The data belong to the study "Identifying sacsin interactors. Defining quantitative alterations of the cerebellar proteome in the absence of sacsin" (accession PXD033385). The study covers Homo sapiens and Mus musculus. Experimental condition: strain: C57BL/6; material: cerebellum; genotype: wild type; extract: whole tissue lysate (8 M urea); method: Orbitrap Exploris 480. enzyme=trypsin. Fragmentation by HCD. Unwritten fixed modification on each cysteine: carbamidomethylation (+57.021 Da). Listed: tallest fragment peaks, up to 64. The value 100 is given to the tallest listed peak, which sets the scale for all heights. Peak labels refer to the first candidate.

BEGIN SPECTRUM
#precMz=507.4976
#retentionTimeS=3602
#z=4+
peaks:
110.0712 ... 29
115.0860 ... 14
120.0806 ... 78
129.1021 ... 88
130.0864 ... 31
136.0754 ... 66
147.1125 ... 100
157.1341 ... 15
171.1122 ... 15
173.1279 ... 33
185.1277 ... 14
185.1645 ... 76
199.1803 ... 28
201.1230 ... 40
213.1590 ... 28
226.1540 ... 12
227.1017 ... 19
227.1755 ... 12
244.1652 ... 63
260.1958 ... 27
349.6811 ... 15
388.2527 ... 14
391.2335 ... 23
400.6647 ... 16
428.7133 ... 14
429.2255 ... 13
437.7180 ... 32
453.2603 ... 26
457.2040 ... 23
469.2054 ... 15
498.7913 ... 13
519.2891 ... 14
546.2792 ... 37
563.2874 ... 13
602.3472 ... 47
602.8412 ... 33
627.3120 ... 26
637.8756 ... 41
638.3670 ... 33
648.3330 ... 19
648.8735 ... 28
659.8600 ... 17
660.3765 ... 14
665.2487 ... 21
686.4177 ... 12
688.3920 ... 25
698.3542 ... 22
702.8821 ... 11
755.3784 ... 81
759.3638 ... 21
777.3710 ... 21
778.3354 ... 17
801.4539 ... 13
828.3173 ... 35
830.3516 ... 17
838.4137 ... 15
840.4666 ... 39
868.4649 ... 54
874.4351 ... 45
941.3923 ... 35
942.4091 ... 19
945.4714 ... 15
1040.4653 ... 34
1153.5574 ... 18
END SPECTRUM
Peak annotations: 147.1125 [y1], 244.1652 [y2], 391.2335 [y3], 519.2891 [y4], 648.3330 [y5], 777.3710 [y6], 874.4351 [y7], 437.7180 [y7++], 213.1590 [b2], 1040.4653 [b8], 1153.5574 [b9], 129.1021 [y1-H2O], 130.0864 [y1-NH3], 226.1540 [y2-H2O], 759.3638 [y6-H2O], 428.7133 [y7-H2O++], 185.1645 [a2], 110.0712 [imm. H], 120.0806 [imm. F], 136.0754 [imm. Y]
Leading candidate: VLGFCHYYLPEEQFPK
Assignment confidence: 0.99
Could also be: none found
Mods: only the fixed ones; Monoisotopic mass: 2025.9659 Da; Precursor error: -2.3 ppm; Observed mass: 2025.961 Da